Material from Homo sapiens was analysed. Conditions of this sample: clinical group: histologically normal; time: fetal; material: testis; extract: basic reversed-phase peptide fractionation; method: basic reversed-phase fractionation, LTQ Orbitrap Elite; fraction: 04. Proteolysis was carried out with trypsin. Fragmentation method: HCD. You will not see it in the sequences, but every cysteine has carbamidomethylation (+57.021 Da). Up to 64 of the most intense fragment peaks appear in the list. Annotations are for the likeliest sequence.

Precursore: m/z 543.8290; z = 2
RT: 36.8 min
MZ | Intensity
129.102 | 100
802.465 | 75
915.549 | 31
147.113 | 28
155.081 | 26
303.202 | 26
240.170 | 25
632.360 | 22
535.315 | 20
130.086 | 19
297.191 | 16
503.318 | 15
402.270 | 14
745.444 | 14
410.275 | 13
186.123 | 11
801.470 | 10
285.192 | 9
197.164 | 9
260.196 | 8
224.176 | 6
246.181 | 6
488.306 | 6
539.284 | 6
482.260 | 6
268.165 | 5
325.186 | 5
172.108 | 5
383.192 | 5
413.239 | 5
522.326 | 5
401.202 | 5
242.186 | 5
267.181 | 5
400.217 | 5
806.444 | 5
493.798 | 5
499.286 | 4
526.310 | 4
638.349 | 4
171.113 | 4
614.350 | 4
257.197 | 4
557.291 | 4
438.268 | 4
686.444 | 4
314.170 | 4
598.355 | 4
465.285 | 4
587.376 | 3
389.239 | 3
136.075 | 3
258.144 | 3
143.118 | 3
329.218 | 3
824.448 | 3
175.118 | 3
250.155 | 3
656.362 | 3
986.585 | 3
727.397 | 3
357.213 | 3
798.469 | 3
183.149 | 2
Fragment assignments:
129.102,y_1-H2O+
130.086,y_1-NH3+
143.118,internal IG-CO
147.113,y_1+
171.113,internal IG
172.108,b_1+
246.181,y_2+
257.197,a_2+
258.144,internal TVG
267.181,b_2-H2O+
268.165,b_2-NH3+
285.192,b_2+
303.202,y_3+
325.186,b_3-NH3+
357.213,internal TVGV
401.202,internal GLET
402.270,y_4+
413.239,internal IGLE
438.268,b_4-NH3+
503.318,y_5+
535.315,precursor-NH3++
614.350,y_6-H2O+
632.360,y_6+
745.444,y_7+
802.465,y_8+
824.448,b_8-NH3+
915.549,y_9+
Leading candidate: [Carbamyl]-KIGLETVGVK
Confidence in the match: 0.99
Elemental formula: C48H87N13O15; Calculated monoisotopic mass: 1085.6445 Da; Intensity explained: 65%; Protein: Thioredoxin reductase 1, cytoplasmic (TXNRD1, Q16881)